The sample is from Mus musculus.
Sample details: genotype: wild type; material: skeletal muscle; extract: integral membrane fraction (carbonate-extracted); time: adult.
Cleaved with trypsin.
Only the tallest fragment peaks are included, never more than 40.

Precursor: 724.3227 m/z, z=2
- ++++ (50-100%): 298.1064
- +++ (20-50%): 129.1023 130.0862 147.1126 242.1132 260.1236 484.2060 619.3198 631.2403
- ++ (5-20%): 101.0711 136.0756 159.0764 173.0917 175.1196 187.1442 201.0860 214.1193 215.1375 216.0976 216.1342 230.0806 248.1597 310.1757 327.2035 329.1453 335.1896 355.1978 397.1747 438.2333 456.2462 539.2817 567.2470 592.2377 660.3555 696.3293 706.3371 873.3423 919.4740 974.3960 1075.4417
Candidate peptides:
- TGTLTTNQM(+15.99)SVC(+47.98)K - probable
Formula: C55H98N16O25S2; Share of listed intensity explained: 72%; Backbone bonds with an ion: 10 of 12; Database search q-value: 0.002; Taxon: Mus musculus
Ion assignments:
  101.0711 immonium Q
  129.1023 y1-H2O
  130.0862 y1-NH3
  147.1126 y1
  159.0764 b2
  187.1442 internal TL-CO
  215.1375 internal TL
  216.0976 internal TN
  242.1132 b3-H2O
  260.1236 b3
  298.1064 y2
  355.1978 b4-H2O
  397.1747 y3
  456.2462 b5-H2O
  484.2060 y4
  567.2470 y5-CH4SO
  631.2403 y5
  873.3423 y7
  974.3960 y8
  1075.4417 y9